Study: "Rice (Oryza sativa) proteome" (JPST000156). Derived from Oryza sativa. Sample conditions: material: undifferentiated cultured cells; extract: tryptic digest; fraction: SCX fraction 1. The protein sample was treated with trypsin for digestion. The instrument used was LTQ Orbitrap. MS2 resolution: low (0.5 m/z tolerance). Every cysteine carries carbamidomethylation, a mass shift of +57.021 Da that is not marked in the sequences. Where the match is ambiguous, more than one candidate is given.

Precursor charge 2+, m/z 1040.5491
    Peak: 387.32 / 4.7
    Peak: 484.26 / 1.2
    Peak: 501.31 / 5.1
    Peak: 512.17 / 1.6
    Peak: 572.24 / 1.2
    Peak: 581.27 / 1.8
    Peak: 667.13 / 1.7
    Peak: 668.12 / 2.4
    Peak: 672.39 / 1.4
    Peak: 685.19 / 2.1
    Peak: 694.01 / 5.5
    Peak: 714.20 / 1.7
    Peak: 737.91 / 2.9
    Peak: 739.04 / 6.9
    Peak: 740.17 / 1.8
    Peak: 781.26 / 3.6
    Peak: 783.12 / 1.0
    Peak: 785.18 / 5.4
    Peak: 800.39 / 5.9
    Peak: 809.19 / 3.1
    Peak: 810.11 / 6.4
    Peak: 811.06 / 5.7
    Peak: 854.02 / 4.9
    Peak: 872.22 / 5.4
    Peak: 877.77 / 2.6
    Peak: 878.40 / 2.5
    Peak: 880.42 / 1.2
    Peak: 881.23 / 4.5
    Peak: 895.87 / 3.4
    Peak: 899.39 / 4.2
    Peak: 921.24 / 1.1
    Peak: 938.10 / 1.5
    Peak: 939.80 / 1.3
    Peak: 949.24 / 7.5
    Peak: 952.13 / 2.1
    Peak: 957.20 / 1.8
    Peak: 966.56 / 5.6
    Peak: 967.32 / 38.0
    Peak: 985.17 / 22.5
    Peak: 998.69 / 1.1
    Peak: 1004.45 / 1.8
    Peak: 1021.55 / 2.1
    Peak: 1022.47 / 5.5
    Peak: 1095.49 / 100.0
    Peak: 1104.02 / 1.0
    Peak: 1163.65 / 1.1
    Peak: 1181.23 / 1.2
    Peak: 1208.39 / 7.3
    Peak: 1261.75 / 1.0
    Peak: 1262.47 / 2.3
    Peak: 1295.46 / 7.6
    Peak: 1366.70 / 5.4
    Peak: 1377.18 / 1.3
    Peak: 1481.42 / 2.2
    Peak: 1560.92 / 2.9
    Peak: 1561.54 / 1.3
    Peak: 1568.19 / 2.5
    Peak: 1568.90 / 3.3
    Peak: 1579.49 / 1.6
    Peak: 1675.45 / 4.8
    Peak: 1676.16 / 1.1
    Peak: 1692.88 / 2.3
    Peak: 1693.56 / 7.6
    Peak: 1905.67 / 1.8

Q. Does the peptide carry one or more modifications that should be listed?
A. Modifications to report: none.

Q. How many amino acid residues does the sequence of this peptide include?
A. It contains 20 residues.

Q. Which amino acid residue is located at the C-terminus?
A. It is arginine (R).

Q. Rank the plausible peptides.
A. LADVLSDASIPVVDLANPDR - 99%

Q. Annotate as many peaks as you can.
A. 501.31 = y4; 572.24 = y5; 668.12 = y6-NH3; 685.19 = y6; 785.18 = b8; 800.39 = y7; 872.22 = b9; 881.23 = y8-H2O; 899.39 = y8; 967.32 = b10-H2O; 985.17 = b10; 1095.49 = y10; 1208.39 = y11; 1262.47 = b13-H2O; 1295.46 = y12; 1366.70 = y13

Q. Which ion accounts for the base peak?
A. Identity of m/z 1095.49: y10 - the last 10 residues (PVVDLANPDR), charge 1+.